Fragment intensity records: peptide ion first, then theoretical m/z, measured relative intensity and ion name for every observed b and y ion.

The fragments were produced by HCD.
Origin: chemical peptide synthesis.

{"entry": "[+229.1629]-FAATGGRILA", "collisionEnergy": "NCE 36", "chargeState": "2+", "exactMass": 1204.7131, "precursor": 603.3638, "peakList": [[203.139, 170, "y2"], [377.239, 390, "b1"], [445.756, 999, "b7²⁺"], [448.276, 300, "b2"], [502.298, 310, "b8²⁺"], [519.313, 280, "b3"], [529.346, 30, "y5"], [558.840, 290, "b9²⁺"], [586.367, 110, "y6"], [620.361, 220, "b4"], [677.382, 100, "b5"], [687.415, 180, "y7"], [734.403, 90, "b6"], [758.452, 280, "y8"], [829.489, 529, "y9"], [1116.673, 30, "b9"]]}

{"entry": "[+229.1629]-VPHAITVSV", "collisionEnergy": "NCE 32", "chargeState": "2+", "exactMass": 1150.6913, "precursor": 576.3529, "peakList": [[205.118, 147, "y2"], [304.187, 16, "y3"], [317.697, 999, "b4²⁺"], [329.239, 115, "b1"], [374.239, 459, "b5²⁺"], [405.234, 16, "y4"], [424.763, 540, "b6²⁺"], [426.291, 16, "b2"], [474.297, 115, "b7²⁺"], [517.813, 115, "b8²⁺"], [518.318, 82, "y5"], [563.350, 131, "b3"], [634.387, 164, "b4"], [747.471, 98, "b5"], [848.519, 33, "b6"]]}

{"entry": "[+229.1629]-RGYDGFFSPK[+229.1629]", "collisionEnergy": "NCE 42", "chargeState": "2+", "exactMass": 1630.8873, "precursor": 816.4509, "peakList": [[376.276, 450, "y1"], [386.271, 330, "b1"], [443.293, 50, "b2"], [473.328, 779, "y2"], [560.361, 190, "y3"], [606.356, 150, "b3"], [707.429, 80, "y4"], [721.383, 999, "b4"], [778.405, 50, "b5"], [911.519, 140, "y6"], [925.473, 50, "b6"], [1159.573, 30, "b8"], [1246.631, 30, "y9"], [1256.626, 40, "b9"]]}